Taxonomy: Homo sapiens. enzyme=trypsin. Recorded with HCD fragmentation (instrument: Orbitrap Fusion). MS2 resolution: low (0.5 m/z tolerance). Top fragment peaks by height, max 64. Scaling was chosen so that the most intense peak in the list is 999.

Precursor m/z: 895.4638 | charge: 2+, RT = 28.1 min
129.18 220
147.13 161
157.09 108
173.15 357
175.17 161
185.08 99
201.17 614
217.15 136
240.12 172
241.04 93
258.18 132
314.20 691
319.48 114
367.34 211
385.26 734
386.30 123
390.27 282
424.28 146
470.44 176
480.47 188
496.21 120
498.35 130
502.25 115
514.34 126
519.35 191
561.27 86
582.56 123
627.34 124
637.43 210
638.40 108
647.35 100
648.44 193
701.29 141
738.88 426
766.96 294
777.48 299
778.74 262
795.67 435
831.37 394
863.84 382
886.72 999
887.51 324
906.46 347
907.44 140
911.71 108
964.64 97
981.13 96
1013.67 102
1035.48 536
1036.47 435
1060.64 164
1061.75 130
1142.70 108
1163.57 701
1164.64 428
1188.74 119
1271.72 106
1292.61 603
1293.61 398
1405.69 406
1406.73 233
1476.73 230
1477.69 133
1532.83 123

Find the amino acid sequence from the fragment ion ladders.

The neutral mass of the precursor (m/z 895.4638, 2+) is 1788.913 Da.

y series | from C-terminus | start H2O + H+ (19.018):
y1 147.13: +128.11 = K/Q
y3 390.27: +243.14 = a gap that fits D + K/Q, or E + N, or G + W, or R + S (order open)
y4 519.35: +129.08 = E
y5 648.44: +129.09 = E
y6 777.48: +129.04 = E
y7 906.46: +128.98 = E
y8 1035.48: +129.02 = E
y9 1163.57: +128.09 = K/Q
y10 1292.61: +129.04 = E
y11 1405.69: +113.08 = L/I
y12 1476.73: +71.04 = A
From the last y ion to the whole peptide (MH+): 313.19 = unidentified residues

Here is the b series, read from the N-terminus and starting from a proton (1.007):
b2 201.17: +200.16 = a gap that fits A + E, or C + P, or L/I + S, or T + V (order open)
b3 314.20: +113.03 = L/I
b4 385.26: +71.06 = A
b5 498.35: +113.09 = L/I
b6 627.34: +128.99 = E
b(n) 1013.67: +386.33 = unidentified residues
b(n) 1142.70: +129.03 = E
b(n) 1271.72: +129.02 = E

Reading, N- to C-terminus: <gap 200.16>LALE(K/Q)EEEEE<gap 243.14>(K/Q) (unresolved stretches are given as masses). Read L as L or I.

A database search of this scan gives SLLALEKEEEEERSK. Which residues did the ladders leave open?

200.16: SL, 200.116 by calculation
243.14: RS, 243.133 by calculation
The peptide's calculated mass is 1788.911 Da.

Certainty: 99%
Peaks accounted for:
ion	m/z
y1	147.13
y3	390.27
y4	519.35
y5	648.44
y6	777.48
y7	906.46
y8	1035.48
y9	1163.57
y9(2+)	582.56
y10	1292.61
y11	1405.69
y12	1476.73
y12(2+)	738.88
y13(2+)	795.67
b2	201.17
b3	314.20
b4	385.26
b5	498.35
b6	627.34
b9	1013.67
b10	1142.70
b11	1271.72
y1-18	129.18
y2-17	217.15
y4-17	502.25
b4-18	367.34
b5-18	480.47
a2	173.15
a5	470.44
prec-18(2+)	886.72
b4 isotope	386.30
y7 isotope	907.44
y8 isotope	1036.47
y9 isotope	1164.64
y10 isotope	1293.61
y11 isotope	1406.73
y12 isotope	1477.69